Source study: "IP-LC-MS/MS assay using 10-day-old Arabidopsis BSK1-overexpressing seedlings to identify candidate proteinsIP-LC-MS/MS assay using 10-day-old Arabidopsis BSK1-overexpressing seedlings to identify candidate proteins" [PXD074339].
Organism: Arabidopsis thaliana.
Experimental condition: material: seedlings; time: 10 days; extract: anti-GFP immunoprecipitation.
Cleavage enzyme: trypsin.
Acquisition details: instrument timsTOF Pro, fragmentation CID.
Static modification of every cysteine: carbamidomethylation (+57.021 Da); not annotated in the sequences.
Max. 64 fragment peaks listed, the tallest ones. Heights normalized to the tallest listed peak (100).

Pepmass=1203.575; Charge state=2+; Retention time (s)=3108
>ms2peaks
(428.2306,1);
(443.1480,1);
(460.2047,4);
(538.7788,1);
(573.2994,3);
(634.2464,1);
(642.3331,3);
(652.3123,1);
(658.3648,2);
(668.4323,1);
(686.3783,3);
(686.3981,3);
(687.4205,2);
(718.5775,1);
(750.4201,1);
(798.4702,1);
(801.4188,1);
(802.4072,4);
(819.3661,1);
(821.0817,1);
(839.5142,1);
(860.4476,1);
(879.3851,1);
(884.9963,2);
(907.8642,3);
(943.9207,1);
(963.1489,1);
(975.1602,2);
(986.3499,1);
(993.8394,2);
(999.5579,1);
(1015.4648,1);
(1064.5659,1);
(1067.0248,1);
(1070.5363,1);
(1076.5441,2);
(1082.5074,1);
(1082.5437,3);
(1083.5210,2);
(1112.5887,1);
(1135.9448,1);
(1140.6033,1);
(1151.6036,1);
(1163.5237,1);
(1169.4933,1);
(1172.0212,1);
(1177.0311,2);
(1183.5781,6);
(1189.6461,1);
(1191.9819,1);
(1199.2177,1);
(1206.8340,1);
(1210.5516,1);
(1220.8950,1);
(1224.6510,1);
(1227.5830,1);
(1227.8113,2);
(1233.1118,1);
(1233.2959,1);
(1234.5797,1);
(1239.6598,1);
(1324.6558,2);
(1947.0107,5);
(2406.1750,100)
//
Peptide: SSGDLLLN(+0.98)GAFFTPSGGAASSSYAK, low
Measured neutral mass: 2405.135 Da
Annotated peaks: 460.20: b5, 573.30: b6, 686.38: b7, 801.42: b8, 1076.54: b11, 1082.51: y12, 1183.58: y13, 1324.66: b13, 2406.18: precursor